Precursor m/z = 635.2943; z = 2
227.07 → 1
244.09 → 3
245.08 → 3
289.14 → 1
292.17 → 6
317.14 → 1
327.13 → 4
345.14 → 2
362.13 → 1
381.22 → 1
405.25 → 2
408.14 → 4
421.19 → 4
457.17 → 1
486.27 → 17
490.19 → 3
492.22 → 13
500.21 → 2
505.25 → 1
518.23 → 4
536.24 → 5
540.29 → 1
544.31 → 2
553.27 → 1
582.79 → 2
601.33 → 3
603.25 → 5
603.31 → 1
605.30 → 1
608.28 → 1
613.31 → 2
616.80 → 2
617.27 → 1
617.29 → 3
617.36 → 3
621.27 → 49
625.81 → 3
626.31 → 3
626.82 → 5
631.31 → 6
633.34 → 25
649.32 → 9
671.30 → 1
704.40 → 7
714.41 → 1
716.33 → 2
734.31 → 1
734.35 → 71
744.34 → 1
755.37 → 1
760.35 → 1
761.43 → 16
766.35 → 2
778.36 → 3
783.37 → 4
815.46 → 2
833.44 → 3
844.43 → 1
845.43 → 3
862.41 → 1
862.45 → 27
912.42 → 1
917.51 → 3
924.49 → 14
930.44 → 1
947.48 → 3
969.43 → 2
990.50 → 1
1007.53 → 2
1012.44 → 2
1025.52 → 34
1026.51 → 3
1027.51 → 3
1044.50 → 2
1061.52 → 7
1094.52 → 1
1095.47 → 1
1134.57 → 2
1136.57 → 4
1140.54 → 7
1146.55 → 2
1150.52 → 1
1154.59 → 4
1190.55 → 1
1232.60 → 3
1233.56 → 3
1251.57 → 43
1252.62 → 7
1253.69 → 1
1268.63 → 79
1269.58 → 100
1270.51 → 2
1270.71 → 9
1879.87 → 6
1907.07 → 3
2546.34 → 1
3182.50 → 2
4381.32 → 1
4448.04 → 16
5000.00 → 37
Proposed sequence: EDYKIEAMDR, probability 99%
Mods: none
Theoretical neutral mass: 1268.5707 Da
Precursor mass error: +2.6 ppm
Share of listed intensity explained: 45%
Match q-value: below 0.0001
Order taken from the database: M8-D9
Fragment matches: 227.07: b2-18 | 245.08: b2 | 405.25: internal-YKI | 408.14: b3 | 421.19: y3 | 492.22: y4 | 518.23: b4-18 | 536.24: b4 | 603.25: y5-18 | 621.27: y5 | 631.31: b5-18 | 649.32: b5 | 734.35: y6 | 760.35: b6-18 | 778.36: b6 | 845.43: y7-17 | 862.45: y7 | 1025.52: y8 | 1095.47: b9 | 1140.54: y9 | 1269.58: precursor

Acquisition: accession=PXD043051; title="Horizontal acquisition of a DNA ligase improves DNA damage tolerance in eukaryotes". This sample is of Adineta vaga origin. Recorded for this sample: material: whole animal soluble protein extract. Digestion was done with trypsin. The instrument was timsTOF Pro.